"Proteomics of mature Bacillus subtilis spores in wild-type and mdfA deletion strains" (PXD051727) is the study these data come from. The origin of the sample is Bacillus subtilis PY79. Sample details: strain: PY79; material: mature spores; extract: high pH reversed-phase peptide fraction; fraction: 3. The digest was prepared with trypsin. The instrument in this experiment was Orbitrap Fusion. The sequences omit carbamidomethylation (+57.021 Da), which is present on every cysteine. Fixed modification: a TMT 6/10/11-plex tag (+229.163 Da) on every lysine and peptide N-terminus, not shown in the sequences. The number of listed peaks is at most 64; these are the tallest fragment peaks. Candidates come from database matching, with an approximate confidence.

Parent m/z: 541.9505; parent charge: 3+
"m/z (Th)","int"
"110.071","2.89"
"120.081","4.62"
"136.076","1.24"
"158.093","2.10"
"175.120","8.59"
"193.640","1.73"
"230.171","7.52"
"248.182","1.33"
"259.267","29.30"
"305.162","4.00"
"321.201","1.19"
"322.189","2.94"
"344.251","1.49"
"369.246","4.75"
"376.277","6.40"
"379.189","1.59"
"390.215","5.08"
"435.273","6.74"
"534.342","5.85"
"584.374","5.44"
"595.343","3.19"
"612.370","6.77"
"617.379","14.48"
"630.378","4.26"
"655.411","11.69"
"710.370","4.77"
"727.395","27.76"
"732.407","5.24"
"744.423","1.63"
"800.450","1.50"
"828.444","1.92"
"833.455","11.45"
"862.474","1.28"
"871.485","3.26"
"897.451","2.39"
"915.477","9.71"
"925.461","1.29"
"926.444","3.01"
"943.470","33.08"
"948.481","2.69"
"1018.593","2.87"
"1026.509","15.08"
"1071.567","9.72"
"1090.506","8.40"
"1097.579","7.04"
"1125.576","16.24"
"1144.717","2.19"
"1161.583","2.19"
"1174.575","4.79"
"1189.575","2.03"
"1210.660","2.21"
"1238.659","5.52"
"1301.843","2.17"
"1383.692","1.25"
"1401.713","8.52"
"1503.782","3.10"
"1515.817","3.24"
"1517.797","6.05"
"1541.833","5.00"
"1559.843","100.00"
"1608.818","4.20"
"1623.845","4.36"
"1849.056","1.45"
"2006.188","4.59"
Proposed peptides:
1. RPEDTDM(ox)VIFR: high, 99%
Mods: oxidation on M7; Monoisotopic mass: 1622.8289 Da; Error: +0.5 ppm; Protein: Isocitrate dehydrogenase [NADP] (icd, P39126); Location: 134-144; Taxon: Bacillus subtilis; Measured neutral mass: 1622.830 Da
Assignments: b6 (943.470), b4 (727.395), b8-CH4SO (1125.576), b7-CH4SO (1026.509), y5-CH4SO (617.379), y7-CH4SO (833.455), a6 (915.477), y1 (175.120), b7 (1090.506), tag ion (230.171), b3 (612.370), y3 (435.273), y4 (534.342), b9-CH4SO (1238.659), a3 (584.374), y6-CH4SO (732.407), y10-CH4SO (1174.575), b4-NH3 (710.370), Imm-F (120.081), p (1623.845), y2-NH3 (305.162), b3-NH3 (595.343), b6-NH3 (926.444), y2 (322.189), y8-CH4SO (948.481), y7 (897.451), a8 (1161.583), y1-NH3 (158.093), b8 (1189.575), b5 (828.444), b1^2 (193.640), a5 (800.450), b6-H2O (925.461)